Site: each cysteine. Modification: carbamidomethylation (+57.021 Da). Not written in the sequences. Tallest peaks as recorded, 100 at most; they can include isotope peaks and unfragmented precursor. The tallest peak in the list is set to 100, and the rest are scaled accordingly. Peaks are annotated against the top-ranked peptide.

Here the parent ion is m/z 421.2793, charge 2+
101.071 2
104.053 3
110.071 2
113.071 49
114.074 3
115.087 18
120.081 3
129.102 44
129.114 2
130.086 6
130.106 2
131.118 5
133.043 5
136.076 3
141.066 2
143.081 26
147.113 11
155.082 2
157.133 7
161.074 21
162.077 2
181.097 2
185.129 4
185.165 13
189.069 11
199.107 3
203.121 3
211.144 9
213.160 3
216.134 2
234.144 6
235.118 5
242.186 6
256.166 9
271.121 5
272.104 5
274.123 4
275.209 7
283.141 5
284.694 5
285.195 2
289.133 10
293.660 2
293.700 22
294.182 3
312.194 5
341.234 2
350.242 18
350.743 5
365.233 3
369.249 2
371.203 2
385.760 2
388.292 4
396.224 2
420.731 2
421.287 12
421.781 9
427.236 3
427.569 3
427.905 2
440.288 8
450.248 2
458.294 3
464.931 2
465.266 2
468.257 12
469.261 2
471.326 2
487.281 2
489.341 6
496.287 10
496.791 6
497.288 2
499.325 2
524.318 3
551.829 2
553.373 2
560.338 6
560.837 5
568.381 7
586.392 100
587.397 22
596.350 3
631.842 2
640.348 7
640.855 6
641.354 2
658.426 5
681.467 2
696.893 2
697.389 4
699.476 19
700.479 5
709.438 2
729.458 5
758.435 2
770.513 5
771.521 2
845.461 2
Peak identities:
147.113,y1
275.209,y2
388.292,y3
489.341,y4
586.392,y5
293.700,y5++
699.476,y6
350.242,y6++
770.513,y7
385.760,y7++
143.081,b2
256.166,b3
129.102,y1-H2O
130.086,y1-NH3
471.326,y4-H2O
568.381,y5-H2O
284.694,y5-H2O++
681.467,y6-H2O
341.234,y6-H2O++
115.087,a2
157.133,int AL-CO
181.097,int PT-H2O
185.129,int AL
199.107,int PT
211.144,int LP
242.186,int LK
294.182,int LPT-H2O
312.194,int LPT
440.288,int PTLK
130.106,y1-H2O isotope
285.195,y5-H2O++ isotope
350.743,y6++ isotope
587.397,y5 isotope
700.479,y6 isotope
771.521,y7 isotope
Likeliest peptide: AALPTLKK (confidence 99%)
Formula: C39H72N10O10
Error: +0.9 ppm
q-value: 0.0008
Apparently also in the isolation window: GMVLCKPGQIKPHSK, 4+, precursor 420.73. Ions: b2 189.069, y2 234.144, y3 371.203, y4 468.257, y5 596.350, y6 709.438

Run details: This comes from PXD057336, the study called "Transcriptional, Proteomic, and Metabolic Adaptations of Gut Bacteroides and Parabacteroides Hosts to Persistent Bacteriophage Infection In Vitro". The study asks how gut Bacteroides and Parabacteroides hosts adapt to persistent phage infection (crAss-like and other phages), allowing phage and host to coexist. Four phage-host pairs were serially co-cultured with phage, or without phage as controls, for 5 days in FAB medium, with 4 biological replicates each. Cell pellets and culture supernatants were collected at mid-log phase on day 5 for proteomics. Protease for the digest: trypsin. Data were collected with HCD fragmentation on Orbitrap Exploris 480.